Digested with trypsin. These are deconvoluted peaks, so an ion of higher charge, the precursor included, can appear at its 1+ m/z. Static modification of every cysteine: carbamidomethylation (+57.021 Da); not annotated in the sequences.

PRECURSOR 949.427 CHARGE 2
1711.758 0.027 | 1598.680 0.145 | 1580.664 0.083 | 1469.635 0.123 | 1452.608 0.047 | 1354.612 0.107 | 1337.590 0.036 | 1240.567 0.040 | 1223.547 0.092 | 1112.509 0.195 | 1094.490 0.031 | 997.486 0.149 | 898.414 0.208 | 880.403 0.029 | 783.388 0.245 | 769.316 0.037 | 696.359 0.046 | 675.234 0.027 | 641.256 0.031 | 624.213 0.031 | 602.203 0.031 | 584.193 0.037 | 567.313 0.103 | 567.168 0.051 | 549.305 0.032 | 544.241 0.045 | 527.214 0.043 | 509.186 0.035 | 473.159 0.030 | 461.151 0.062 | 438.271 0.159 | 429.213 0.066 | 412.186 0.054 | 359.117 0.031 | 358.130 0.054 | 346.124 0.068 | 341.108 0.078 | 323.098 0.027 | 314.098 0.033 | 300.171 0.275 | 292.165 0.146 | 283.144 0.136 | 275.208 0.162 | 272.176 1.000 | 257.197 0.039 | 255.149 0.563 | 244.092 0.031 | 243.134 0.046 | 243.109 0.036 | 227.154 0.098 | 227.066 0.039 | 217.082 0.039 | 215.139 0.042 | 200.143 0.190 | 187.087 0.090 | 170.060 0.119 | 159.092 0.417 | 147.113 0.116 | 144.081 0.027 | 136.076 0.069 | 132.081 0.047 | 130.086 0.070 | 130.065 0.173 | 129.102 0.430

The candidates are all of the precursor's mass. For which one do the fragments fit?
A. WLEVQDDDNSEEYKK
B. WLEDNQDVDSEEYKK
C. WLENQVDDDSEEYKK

B, sequence WLEDNQDVDSEEYKK.

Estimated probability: 99%
Labelled peaks:
272.176 a_2
129.102 y_1-18
159.092 imm. W
300.171 b_2
783.388 y_6
898.414 y_7
1112.509 y_9
275.208 y_2
438.271 y_3
997.486 y_8
292.165 int YK
1598.680 y_13
1469.635 y_12
147.113 y_1
1354.612 y_11
567.313 y_4
1223.547 y_10-17
1580.664 y_13-18
341.108 int EDN-18
130.086 y_1-17
136.076 imm. Y
346.124 int SEE
429.213 b_3
461.151 int DSEE
1452.608 y_12-17
243.134 int LE
696.359 y_5
544.241 b_4
215.139 int LE-28
1240.567 y_10
217.082 int SE
257.197 y_2-18
769.316 b_6-17
1337.590 y_11-17
243.109 int NQ
509.186 int SEEY
549.305 y_4-18
359.117 int EDN
244.092 int QD
641.256 b_5-17
1094.490 y_9-18
473.159 int DNQD
880.403 y_7-18
1711.758 y_14